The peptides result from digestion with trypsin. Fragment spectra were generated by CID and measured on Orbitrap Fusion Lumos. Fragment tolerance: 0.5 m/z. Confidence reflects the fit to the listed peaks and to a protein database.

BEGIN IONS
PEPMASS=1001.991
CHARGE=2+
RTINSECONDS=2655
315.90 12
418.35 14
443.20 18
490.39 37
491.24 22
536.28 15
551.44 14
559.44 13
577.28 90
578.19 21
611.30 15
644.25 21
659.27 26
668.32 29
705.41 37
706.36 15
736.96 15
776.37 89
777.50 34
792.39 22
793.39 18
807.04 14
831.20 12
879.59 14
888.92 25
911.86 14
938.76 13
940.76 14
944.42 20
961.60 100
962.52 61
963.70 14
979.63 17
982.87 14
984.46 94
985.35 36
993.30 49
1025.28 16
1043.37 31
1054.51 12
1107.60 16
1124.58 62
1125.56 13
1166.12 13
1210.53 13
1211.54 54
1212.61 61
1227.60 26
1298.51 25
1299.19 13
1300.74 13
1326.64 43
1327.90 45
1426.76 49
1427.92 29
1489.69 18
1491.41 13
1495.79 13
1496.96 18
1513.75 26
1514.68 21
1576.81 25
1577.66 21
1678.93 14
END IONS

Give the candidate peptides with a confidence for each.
{"ILVTSYDSYGQAQSSVER": 0.99}

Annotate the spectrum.
490.39 = y_4, 577.28 = y_5, 578.19 = y_5+i, 659.27 = b_6-H2O, 705.41 = y_6, 706.36 = y_6+i, 776.37 = y_7, 777.50 = y_7+i, 792.39 = b_7, 879.59 = b_8, 888.92 = y_16^2, 944.42 = y_9-NH3, 961.60 = y_9, 962.52 = y_9+i, 993.30 = precursor-H2O^2, 1107.60 = y_10-NH3, 1124.58 = y_10, 1125.56 = y_10+i, 1210.53 = b_11-NH3, 1211.54 = y_11, 1227.60 = b_11, 1298.51 = b_12, 1326.64 = y_12, 1426.76 = b_13, 1427.92 = b_13+i, 1489.69 = y_13, 1495.79 = b_14-H2O, 1513.75 = b_14, 1514.68 = b_14+i, 1576.81 = y_14, 1577.66 = y_14+i

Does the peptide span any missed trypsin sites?
It has none.

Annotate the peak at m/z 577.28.
At m/z 577.28 the ion is y_5, which denotes the last 5 residues (SSVER), charge 1+.